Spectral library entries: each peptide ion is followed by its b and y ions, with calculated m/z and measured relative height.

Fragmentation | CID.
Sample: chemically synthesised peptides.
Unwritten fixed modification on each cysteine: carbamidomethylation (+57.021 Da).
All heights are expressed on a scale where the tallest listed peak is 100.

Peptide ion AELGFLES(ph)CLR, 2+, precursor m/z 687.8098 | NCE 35
201.087 3 b2
288.203 8 y2
314.171 11 b3
371.193 12 b4
429.183 27 y6++
448.234 8 y3
502.717 28 y7++
518.261 38 b5
531.228 15 y8++
587.770 100 y9++
615.232 38 y4
631.345 88 b6
652.291 14 y10++
744.275 17 y5
760.388 22 b7
857.359 48 y6
927.386 1 b8
1004.427 18 y7
1061.449 41 y8
1174.533 9 y9
1200.501 14 b10

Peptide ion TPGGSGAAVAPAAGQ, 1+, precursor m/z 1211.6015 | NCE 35
443.225 27 y5
514.262 35 y6
528.241 3 b7
599.278 9 b8
613.330 3 y7
684.367 9 y8
698.347 49 b9
755.405 1 y9
769.384 100 b10
812.426 4 y10
866.437 5 b11
899.458 1 y11
937.474 20 b12
956.480 7 y12
1008.511 58 b13
1013.501 46 y13
1065.532 15 b14
1110.554 8 y14

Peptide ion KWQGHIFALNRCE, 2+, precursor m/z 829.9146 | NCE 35
308.091 3 y2
315.182 5 b2
443.240 4 b3
455.216 3 y7++
464.192 7 y3
500.262 3 b4
578.235 21 y4
580.287 4 y9++
598.322 1 b10++
608.798 3 y10++
637.320 15 b5
672.828 7 y11++
676.373 12 b11++
691.319 24 y5
750.405 30 b6
756.388 13 b12++
762.356 41 y6
765.867 71 y12++
897.473 12 b7
909.425 100 y7
968.510 11 b8
1022.509 47 y8
1081.594 14 b9
1159.568 25 y9
1195.637 5 b10
1216.589 52 y10
1344.648 24 y11
1530.727 6 y12

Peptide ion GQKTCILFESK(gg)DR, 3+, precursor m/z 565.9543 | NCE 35
175.119 7 y1
186.087 6 b2
266.646 1 y3++
288.134 1 b5++
290.146 17 y2
310.162 9 y4++
314.182 5 b3
344.676 7 b6++
374.683 6 y5++
401.218 13 b7++
415.230 4 b4
448.217 45 y6++
474.752 9 b8++
504.759 23 y7++
532.284 33 y3
539.273 13 b9++
575.261 9 b5
582.790 3 b10++
619.316 100 y4
641.316 2 y9++
688.345 48 b6
691.840 11 y10++
703.858 13 b11++
748.358 85 y5
755.888 27 y11++
761.372 19 b12++
801.429 42 b7
819.917 3 y12++
895.427 75 y6
948.497 13 b8
1008.511 7 y7
1077.540 5 b9

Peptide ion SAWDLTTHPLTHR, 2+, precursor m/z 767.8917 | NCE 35
312.178 4 y2
345.156 1 b3
380.714 1 y6++
413.226 10 y3
431.238 2 y7++
456.714 2 b8++
460.183 10 b4
481.762 3 y8++
505.241 1 b9++
526.310 6 y4
538.304 21 y9++
561.783 3 b10++
573.267 8 b5
595.817 15 y10++
612.306 6 b11++
623.362 100 y5
674.314 5 b6
680.836 12 b12++
688.857 32 y11++
724.376 11 y12++
760.421 36 y6
775.362 2 b7
861.469 34 y7
912.421 27 b8
962.517 39 y8
1009.474 2 b9
1075.601 10 y9
1122.558 7 b10
1190.628 8 y10
1223.605 4 b11
1360.664 8 b12

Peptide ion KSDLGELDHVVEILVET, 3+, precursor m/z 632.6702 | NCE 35
249.108 6 y2
331.161 3 b3
348.177 2 y3
498.243 12 b9++
547.777 11 b10++
597.312 3 b11++
661.833 6 b12++
718.375 36 b13++
774.917 53 b14++
824.451 92 b15++
858.420 3 b8
888.973 100 b16++

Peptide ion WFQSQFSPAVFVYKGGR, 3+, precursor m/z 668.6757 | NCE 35
289.162 9 y3
290.664 2 y5++
334.155 8 b2
340.198 2 y6++
413.732 3 y7++
417.257 2 y4
462.214 12 b3
463.266 2 y8++
498.785 2 y9++
547.311 38 y10++
549.246 7 b4
580.320 9 y5
590.827 32 y11++
677.304 7 b5
679.389 6 y6
728.391 31 y13++
771.907 86 y14++
824.373 9 b6
826.457 15 y7
835.936 100 y15++
858.433 3 b14++
886.943 5 b15++
909.470 15 y16++
911.405 10 b7
915.454 5 b16++
925.525 5 y8
1093.615 4 y10
1178.563 1 b10